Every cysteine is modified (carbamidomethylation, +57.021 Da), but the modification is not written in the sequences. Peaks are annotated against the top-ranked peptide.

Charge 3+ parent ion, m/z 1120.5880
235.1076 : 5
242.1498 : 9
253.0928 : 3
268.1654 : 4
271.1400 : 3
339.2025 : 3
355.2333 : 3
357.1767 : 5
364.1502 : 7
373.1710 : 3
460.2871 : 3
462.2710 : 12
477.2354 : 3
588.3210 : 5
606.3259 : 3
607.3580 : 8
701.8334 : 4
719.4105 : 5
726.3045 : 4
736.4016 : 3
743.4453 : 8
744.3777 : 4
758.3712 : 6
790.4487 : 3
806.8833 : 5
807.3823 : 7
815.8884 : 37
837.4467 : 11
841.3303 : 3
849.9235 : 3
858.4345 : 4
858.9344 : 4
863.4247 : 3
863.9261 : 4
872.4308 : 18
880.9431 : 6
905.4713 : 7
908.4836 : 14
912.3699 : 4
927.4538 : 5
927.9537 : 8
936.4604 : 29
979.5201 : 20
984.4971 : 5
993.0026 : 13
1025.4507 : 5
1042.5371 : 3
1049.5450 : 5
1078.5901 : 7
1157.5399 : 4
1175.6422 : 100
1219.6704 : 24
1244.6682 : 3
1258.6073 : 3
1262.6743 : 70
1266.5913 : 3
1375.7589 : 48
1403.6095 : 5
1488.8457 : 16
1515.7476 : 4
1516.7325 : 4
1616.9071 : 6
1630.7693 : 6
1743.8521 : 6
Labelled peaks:
* 1175.64 = y11
* 1262.67 = y12
* 1375.76 = y13
* 815.89 = b15++
* 936.46 = b17++
* 979.52 = y9
* 872.43 = b16++
* 1488.85 = y14
* 908.48 = y8
* 993.00 = b18++
* 837.45 = y7
* 242.15 = internal IQ
* 927.95 = b17-NH3++
* 607.36 = y5
* 905.47 = b8
* 1078.59 = y10
* 807.38 = b15-NH3++
* 1630.77 = b15
* 1616.91 = y15
* 758.37 = b14++
* 1743.85 = b16
* 588.32 = y11++
* 927.45 = b17-H2O++
* 984.50 = b18-NH3++
* 357.18 = internal DIQ
* 806.88 = b15-H2O++
* 719.41 = b6
* 1049.55 = b19++
* 1515.75 = b14
* 268.17 = internal PVA
* 863.93 = b16-NH3++
* 701.83 = b13++
* 253.09 = internal DH
* 736.40 = y6
* 1042.54 = b9
* 790.45 = b7
* 339.20 = internal PVAA
* 460.29 = y4
* 1244.67 = y12-H2O
* 863.42 = b16-H2O++
* 355.23 = internal IQI
* 606.33 = b5
* 1258.61 = b11
* 373.17 = internal SGLD
First choice: KVNTYLADHDTSGLDIQILSPVAATEFTLAR
Assignment confidence: 99%
Molecular formula: C149H239N39O49; Calculated mass: 3358.7409 Da; Error: +0.4 ppm; Bond coverage: 21 of 30; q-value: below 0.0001; From protein: Isocitrate dehydrogenase [NADP] (icd, B6EIM0); Taxon: Aliivibrio salmonicida; Stretches of unproven order: K1-Y5, D10-T11, S12-G13, T28-R31

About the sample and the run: Organism(s): Aliivibrio salmonicida LFI1238. Recorded for this sample: strain: LFI1238; medium: minimal medium with 1% beta-chitin as sole carbon source; time: mid-exponential phase. The sample was digested using trypsin. The fragmentation method was HCD, and the measurements were made on Q Exactive.